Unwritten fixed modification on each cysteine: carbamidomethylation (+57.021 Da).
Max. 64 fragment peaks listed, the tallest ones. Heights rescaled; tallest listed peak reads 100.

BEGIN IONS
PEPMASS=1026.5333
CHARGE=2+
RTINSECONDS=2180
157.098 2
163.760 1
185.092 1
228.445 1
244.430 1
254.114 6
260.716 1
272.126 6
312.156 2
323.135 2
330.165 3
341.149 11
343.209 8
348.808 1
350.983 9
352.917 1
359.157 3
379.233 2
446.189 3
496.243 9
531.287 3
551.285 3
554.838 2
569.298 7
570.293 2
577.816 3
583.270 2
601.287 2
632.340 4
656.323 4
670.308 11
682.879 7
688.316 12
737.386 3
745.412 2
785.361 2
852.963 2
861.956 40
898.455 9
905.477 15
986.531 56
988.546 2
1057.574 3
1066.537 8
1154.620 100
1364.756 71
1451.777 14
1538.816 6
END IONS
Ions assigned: 1154.620 y12+; 1364.756 y14+; 986.531 y10+; 861.956 y18++; 905.477 y19++; 1451.777 y15+; 688.316 b7+; 670.308 b7-H2O+; 496.243 b5-H2O+; 898.455 b9+; 1066.537 b11+; 343.209 y3+; 682.879 y14++; 569.298 y12-NH3++; 272.126 SPS internal; 1538.816 y16+; 254.114 SPS-H2O internal; 632.340 y6+; 1057.574 y11+; 330.165 b3+; 577.816 y12++; 359.157 SPSS internal; 531.287 y5+; 601.287 b6+; 745.412 y7+; 312.156 b3-H2O+; 852.963 y18-H2O++; 785.361 b8+; 583.270 b6-H2O+; 157.098 SP-CO internal; 379.233 PLPA internal; 185.092 SP internal
First choice: EISPSSSPLPAPGSLTSTPAR - 99%
Mods: none | Calculated monoisotopic mass: 2051.0535 Da | Error: -0.7 ppm | Backbone bonds with an ion: 13 of 20 | Protein: SH3 and cysteine-rich domain-containing protein (STAC, Q99469) | Residues: 78-98 | Species: Homo sapiens | Measured neutral mass: 2051.052 Da

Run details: Organism of origin: Homo sapiens. Fragmentation was done with HCD.